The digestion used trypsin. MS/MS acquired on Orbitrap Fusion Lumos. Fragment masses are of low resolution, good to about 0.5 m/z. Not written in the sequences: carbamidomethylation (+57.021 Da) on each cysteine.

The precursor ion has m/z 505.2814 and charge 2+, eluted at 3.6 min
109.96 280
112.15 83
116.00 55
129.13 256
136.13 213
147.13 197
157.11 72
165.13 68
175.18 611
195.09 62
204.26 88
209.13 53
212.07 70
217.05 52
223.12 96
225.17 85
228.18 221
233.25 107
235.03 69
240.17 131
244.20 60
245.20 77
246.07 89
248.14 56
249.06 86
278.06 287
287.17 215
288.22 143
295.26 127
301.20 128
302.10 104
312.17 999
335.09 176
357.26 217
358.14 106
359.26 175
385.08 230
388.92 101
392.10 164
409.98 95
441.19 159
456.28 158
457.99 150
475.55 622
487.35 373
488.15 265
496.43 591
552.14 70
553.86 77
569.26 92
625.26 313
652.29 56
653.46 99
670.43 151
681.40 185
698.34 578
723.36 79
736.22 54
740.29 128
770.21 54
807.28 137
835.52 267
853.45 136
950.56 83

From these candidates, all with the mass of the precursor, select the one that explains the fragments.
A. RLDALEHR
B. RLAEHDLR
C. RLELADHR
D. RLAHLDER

RLDALEHR, labeled A. For the b and y ions, the match counts are 14 for A, 6 for B, 6 for C and 5 for D.

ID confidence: very strong, 99%
Identified fragments:
* 175.18 = y1
* 312.17 = y2
* 441.19 = y3
* 625.26 = y5
* 740.29 = y6
* 853.45 = y7
* 385.08 = b3
* 456.28 = b4
* 569.26 = b5
* 698.34 = b6
* 835.52 = b7
* 157.11 = y1-H2O
* 723.36 = y6-NH3
* 552.14 = b5-NH3
* 681.40 = b6-NH3
* 129.13 = a1
* 357.26 = a3
* 496.43 = p-H2O(2+)
* 109.96 = Imm-H